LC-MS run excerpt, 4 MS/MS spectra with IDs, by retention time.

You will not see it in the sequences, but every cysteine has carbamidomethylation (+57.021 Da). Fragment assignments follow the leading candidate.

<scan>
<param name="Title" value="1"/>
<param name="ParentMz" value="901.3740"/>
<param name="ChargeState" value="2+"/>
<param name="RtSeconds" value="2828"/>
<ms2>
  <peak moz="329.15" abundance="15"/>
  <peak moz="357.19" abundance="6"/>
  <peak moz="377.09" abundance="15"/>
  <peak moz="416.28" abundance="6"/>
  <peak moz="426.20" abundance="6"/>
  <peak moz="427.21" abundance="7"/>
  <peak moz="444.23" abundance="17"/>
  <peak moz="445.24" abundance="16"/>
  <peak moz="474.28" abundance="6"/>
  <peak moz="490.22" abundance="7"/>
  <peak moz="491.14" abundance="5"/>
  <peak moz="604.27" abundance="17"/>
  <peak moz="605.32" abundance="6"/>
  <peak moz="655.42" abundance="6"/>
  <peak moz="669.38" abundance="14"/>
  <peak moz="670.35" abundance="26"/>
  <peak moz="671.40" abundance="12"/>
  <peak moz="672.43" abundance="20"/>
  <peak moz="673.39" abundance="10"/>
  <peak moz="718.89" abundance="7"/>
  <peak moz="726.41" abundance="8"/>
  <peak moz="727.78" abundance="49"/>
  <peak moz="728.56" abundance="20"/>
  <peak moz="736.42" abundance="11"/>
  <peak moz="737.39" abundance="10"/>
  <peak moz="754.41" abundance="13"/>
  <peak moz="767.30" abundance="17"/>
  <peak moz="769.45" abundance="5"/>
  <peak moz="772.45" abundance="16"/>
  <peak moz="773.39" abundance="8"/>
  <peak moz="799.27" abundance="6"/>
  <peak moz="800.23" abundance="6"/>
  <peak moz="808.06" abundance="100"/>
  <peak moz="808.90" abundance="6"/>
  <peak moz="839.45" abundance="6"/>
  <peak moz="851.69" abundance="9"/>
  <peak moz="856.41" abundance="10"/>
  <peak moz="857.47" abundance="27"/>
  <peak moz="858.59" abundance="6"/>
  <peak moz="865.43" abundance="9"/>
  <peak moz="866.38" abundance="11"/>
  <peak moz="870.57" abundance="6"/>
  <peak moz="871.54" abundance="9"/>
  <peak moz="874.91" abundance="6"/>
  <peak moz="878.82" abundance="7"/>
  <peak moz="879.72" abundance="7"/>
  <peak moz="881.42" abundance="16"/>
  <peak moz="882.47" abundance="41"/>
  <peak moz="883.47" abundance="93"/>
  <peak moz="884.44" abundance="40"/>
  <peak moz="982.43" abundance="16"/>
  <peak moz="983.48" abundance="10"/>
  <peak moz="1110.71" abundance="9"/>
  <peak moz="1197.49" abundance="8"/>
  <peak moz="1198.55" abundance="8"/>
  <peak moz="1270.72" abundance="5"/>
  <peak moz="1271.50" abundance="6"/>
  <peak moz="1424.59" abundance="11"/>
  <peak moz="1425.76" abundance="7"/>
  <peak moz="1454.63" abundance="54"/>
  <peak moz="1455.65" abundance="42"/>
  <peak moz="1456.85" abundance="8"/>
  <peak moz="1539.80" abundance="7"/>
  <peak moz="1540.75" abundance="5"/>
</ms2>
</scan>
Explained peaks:
y3 +DDK	377.09
y4 +I	490.22
y5 +N	604.27
y6 +Y	767.30
y7 +N	881.42
y8 +T	982.43
y12	1454.63
y12++	727.78
y13++ +C	808.06
y14++ +S	851.69
b4	444.23
b10	1197.49
b12 +NI	1424.59
b13 +D	1539.80
y11-H2O++	670.35
y12-H2O++	718.89
b3-H2O	329.15
b4-H2O	426.20
b4-NH3	427.21
a4	416.28
y5 iso1	605.32
y8 iso1	983.48
b10 iso1	1198.55
b12 iso1	1425.76
y12 iso1	1455.65
b13 iso1	1540.75
Best candidate: VSCPSCQTNYNIDDK as its M+1 isotope (confidence 85%); alternatively VSCPSCQ(+0.98)TNYNIDDK (confidence 5%); alternatively VSCPSCQTN(+0.98)YNIDDK (confidence 5%)
Either deamidation, or the instrument picked a heavier isotope.
Species: Myxococcus xanthus

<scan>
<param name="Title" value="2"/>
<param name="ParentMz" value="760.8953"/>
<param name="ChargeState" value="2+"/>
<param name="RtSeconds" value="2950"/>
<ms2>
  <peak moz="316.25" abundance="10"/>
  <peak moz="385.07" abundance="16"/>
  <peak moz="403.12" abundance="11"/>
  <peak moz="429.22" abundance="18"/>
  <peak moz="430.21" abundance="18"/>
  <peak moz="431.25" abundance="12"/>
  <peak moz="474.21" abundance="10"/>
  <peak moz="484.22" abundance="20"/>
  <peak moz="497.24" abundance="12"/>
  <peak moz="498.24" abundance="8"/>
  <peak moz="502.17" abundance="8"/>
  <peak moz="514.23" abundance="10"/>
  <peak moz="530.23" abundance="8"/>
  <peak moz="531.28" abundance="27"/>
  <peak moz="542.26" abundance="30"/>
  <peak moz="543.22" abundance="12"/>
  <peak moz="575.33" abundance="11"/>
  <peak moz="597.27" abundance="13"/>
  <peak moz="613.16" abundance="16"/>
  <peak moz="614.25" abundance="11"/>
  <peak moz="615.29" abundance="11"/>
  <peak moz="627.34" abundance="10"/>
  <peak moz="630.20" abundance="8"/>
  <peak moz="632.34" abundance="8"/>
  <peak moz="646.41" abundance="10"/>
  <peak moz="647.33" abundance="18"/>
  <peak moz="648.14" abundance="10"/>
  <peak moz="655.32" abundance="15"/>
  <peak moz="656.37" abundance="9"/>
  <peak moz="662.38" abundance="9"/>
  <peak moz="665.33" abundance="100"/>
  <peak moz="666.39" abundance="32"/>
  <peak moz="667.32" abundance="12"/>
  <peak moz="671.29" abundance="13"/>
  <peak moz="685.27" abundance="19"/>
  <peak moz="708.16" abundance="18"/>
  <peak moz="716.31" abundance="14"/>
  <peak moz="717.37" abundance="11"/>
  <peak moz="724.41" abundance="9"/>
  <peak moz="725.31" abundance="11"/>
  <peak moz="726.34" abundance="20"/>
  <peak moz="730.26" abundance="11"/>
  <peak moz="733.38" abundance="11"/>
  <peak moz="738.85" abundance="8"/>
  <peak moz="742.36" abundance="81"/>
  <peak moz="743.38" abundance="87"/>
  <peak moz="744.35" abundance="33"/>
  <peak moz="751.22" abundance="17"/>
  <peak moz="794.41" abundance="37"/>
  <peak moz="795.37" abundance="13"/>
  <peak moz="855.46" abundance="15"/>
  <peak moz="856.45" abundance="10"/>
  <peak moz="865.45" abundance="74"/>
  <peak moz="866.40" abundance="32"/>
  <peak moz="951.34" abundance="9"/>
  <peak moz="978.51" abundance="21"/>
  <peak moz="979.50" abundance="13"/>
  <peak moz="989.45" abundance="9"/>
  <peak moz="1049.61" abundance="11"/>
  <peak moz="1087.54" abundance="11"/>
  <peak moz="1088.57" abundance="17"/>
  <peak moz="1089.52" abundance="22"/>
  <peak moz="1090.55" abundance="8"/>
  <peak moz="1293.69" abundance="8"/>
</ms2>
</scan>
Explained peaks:
y5	497.24
y7 +PA	665.33
y8 +E	794.41
y9 +A	865.45
y10 +I	978.51
y11 +A	1049.61
y13 +DE	1293.69
b5	542.26
b6 +I	655.32
b7 +A	726.34
b8 +E	855.46
a5	514.23
a6	627.34
y13++ or y7-H2O	647.33
b5 iso1	543.22
y7 iso1	666.39
y8 iso1	795.37
b8 iso1	856.45
y9 iso1	866.40
y10 iso1	979.50
Best candidate: IIDEAIAEPAGGAHR as its M+1 isotope (confidence 99%)
Species: Myxococcus xanthus

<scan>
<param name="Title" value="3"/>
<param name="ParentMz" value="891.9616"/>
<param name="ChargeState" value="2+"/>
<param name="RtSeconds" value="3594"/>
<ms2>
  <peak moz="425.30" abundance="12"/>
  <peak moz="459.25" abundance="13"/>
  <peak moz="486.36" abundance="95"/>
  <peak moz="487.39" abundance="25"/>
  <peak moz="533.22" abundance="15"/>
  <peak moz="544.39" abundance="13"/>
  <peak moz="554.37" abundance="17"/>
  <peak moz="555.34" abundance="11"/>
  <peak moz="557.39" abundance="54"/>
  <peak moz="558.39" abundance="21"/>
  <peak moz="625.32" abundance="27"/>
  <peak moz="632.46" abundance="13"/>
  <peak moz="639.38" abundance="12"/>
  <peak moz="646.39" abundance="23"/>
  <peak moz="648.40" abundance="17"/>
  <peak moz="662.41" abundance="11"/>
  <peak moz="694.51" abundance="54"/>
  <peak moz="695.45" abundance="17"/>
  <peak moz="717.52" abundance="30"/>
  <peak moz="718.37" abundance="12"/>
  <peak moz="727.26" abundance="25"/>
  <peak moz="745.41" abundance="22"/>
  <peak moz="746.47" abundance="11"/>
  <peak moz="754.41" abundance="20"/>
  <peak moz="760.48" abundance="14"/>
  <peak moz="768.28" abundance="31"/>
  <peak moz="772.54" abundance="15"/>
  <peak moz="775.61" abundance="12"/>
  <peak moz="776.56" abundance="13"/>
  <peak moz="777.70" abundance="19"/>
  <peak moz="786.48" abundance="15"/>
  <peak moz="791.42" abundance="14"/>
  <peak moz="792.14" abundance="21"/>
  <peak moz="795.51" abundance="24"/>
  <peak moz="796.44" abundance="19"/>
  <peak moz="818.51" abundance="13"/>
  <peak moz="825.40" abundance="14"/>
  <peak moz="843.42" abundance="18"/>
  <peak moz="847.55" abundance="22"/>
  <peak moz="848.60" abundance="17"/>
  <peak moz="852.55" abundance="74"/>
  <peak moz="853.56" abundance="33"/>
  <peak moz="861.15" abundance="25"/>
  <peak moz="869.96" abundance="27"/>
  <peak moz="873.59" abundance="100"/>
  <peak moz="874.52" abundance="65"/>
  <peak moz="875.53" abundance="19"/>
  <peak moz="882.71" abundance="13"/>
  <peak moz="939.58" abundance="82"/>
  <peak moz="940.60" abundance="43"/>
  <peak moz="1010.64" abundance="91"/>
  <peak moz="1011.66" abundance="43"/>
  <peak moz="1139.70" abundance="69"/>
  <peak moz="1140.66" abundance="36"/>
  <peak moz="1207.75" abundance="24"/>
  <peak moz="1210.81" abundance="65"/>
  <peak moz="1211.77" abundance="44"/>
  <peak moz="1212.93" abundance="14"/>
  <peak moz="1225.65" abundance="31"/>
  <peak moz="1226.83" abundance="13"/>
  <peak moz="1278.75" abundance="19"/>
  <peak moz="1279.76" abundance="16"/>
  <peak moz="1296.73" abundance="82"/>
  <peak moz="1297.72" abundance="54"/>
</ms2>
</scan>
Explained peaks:
y4	486.36
y5 +A	557.39
y6 +H	694.51
y7 +T	795.51
y8 +G	852.55
y9 +S	939.58
y10 +A	1010.64
y11 +E	1139.70
y12 +A	1210.81
y13++ +L	662.41
b4	459.25
b7 +LAE	772.54
b8 +A	843.42
b12	1225.65
b13 +A	1296.73
b5-H2O	554.37
b6-H2O	625.32
b7-H2O	754.41
b8-H2O	825.40
b13-H2O	1278.75
a5	544.39
precursor-H2O++	882.71
y4 iso1	487.39
y5 iso1	558.39
y6 iso1	695.45
y8 iso1	853.56
y9 iso1	940.60
y10 iso1	1011.66
y11 iso1	1140.66
y12 iso1	1211.77
b12 iso1	1226.83
b13-H2O iso1	1279.76
b13 iso1	1297.72
Best candidate: TVEELAEASGTHAPTLR as its M+1 isotope (confidence 99%)
Species: Myxococcus xanthus

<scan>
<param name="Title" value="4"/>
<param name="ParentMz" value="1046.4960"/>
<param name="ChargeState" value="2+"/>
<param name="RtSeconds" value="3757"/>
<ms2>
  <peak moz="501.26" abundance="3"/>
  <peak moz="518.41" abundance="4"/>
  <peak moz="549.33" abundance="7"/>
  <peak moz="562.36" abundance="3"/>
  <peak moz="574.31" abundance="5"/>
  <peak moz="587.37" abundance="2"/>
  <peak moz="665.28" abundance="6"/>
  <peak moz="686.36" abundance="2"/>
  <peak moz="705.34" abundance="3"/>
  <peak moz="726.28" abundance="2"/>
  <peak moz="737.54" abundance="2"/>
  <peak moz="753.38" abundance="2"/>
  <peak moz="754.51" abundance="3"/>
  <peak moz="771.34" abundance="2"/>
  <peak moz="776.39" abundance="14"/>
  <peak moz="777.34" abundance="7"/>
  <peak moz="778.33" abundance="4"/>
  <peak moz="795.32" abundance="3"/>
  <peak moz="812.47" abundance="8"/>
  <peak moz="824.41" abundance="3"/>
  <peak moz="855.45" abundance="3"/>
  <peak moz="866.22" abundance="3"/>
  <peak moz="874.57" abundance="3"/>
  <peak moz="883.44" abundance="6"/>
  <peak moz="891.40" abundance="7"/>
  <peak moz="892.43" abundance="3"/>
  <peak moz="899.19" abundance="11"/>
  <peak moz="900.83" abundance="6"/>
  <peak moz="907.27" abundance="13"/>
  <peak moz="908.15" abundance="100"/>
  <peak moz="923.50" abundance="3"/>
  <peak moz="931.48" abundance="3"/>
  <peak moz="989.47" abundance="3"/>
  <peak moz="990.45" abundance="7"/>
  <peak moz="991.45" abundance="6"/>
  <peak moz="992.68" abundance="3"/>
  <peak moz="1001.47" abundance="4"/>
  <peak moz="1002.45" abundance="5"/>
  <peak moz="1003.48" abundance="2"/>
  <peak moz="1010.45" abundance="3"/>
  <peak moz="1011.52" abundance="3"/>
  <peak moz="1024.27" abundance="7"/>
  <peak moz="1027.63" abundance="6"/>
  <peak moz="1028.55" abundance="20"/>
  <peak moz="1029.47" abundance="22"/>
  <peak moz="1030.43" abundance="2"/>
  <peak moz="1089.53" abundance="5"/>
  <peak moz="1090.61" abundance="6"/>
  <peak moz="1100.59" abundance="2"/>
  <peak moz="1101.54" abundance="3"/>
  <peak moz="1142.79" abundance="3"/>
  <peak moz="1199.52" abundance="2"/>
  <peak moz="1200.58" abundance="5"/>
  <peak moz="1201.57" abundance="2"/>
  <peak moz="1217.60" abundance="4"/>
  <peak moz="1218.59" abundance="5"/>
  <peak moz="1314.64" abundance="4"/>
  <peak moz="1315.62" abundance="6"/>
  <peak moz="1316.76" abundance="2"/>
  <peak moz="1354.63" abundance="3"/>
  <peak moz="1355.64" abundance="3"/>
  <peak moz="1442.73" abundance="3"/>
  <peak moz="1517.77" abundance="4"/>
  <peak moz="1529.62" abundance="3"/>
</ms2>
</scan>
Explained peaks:
y6	574.31
y7 +M	705.34
y8 +A	776.39
y9 +D	891.40
y10 +V	990.45
y11 +V	1089.53
y12 +Q(+0.98)	1218.59
y13 +H	1355.64
y14 +S	1442.73
y15 +S	1529.62
y18++ +PGM	908.15
y19++ +Y	989.47
b5	562.36
b9	1002.45
b10 +V	1101.54
b12 +VD	1315.62
b14 +AM	1517.77
y18-H2O++	899.19
b8-H2O	855.45
y8 iso1	777.34
y9 iso1	892.43
b9 iso1	1003.48
b12 iso1	1316.76
Best candidate: LYPGMSSHQ(+0.98)VVDAMGSGPTR as its M+1 isotope (confidence 90%)
Species: Myxococcus xanthus

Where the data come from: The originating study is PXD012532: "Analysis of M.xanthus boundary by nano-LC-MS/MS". The sample analysed here came from Myxococcus xanthus DK 1622. Recorded for this sample: strain: DK1622; material: colony cells from interaction zone; medium: CTT agar (1.5%); pairing: wild type with wild type (non-boundary); genotype: wild type. Proteins were proteolysed with trypsin. Acquisition: CID on LTQ Orbitrap Velos. Fragment masses are of low resolution, good to about 0.5 m/z.